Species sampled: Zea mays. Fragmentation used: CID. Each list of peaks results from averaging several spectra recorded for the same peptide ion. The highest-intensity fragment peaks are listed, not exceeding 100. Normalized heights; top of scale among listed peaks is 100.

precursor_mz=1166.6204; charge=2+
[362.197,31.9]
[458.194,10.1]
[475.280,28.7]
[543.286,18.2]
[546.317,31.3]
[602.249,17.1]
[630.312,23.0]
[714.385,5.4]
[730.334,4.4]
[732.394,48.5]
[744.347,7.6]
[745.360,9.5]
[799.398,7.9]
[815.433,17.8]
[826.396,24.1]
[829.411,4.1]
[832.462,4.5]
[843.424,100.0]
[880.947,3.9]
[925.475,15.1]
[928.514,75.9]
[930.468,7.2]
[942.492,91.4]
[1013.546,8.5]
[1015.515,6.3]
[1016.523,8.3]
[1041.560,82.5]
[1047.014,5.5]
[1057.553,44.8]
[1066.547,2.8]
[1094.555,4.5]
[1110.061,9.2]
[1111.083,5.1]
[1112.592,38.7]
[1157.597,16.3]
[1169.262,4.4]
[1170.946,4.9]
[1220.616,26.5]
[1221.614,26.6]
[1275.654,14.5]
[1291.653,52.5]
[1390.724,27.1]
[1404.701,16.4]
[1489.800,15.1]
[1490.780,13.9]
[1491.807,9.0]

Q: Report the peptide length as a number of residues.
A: Residues: 21.

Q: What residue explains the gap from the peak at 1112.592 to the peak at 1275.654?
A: Observed 163.062, residue mass 163.063, matched to tyrosine (Y).

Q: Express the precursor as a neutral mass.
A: 2331.226 Da = 2 × (m/z − 1.00728).

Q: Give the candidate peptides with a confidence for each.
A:
1) IKDWSNVVVAYEPVWAIGTGK (confidence 99%)

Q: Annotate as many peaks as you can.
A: y4 (362.197) | y5 (475.280) | b4 (543.286) | y6 (546.317) | b5 (630.312) | y7-18 (714.385) | y7 (732.394) | a7 (815.433) | b7-17 (826.396) | b7 (843.424) | b8-17 (925.475) | y9 (928.514) | b8 (942.492) | b9 (1041.560) | y10 (1057.553) | y20^2 (1110.061) | b10 (1112.592) | parent-18^2 (1157.597) | y11 (1220.616) | y11 isotope (1221.614) | b11 (1275.654) | y12 (1291.653) | y13 (1390.724) | b12 (1404.701) | y14 (1489.800) | y14 isotope (1490.780) | y14 2nd isotope (1491.807)

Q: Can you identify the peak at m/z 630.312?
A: The peak at m/z 630.312 is b5: the first 5 residues (IKDWS), charge 1+.

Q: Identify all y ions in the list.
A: y4, y5, y6, y7, y9, y10, y11, y12, y13, y14 and y20.

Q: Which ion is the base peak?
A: m/z 843.424 = b7; the first 7 residues (IKDWSNV), charge 1+.

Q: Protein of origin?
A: Triosephosphate isomerase, cytosolic (P12863), residues 155 to 175.